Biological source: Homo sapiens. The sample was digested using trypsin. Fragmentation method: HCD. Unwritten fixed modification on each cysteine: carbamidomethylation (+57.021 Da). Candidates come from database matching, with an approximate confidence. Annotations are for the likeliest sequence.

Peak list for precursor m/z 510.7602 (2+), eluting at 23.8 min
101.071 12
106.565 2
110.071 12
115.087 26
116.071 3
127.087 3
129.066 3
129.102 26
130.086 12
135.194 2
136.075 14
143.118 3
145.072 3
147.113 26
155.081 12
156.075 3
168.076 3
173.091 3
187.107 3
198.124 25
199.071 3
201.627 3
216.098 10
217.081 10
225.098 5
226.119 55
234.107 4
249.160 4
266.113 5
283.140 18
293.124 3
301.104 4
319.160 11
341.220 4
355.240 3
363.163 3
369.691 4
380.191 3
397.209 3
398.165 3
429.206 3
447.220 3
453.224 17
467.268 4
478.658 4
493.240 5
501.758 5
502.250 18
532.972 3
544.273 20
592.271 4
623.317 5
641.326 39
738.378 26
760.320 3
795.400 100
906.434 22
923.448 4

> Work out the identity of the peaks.
101.071 is imm. Q; 127.087 is internal GP-CO; 129.102 is y1-H2O; 130.086 is y1-NH3; 147.113 is y1; 155.081 is internal GP; 198.124 is a2; 226.119 is b2; 266.113 is b3-NH3; 283.140 is b3; 319.160 is y3; 363.163 is b4-NH3; 369.691 is y7++; 380.191 is b4; 398.165 is internal PQGD; 429.206 is y4-H2O; 447.220 is y4; 453.224 is y9-H2O++; 501.758 is parent-H2O++; 502.250 is parent-NH3++; 544.273 is y5; 592.271 is internal PPPQGD; 623.317 is y6-H2O; 641.326 is y6; 738.378 is y7; 795.400 is y8; 906.434 is y9-NH3

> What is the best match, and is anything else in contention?
PQGPPPQGDK
Probability: 99%

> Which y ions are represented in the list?
y1, y3, y4, y5, y6, y7 and y8.

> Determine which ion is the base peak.
m/z 795.400 is labelled y8, which refers to the last 8 residues (GPPPQGDK), charge 1+.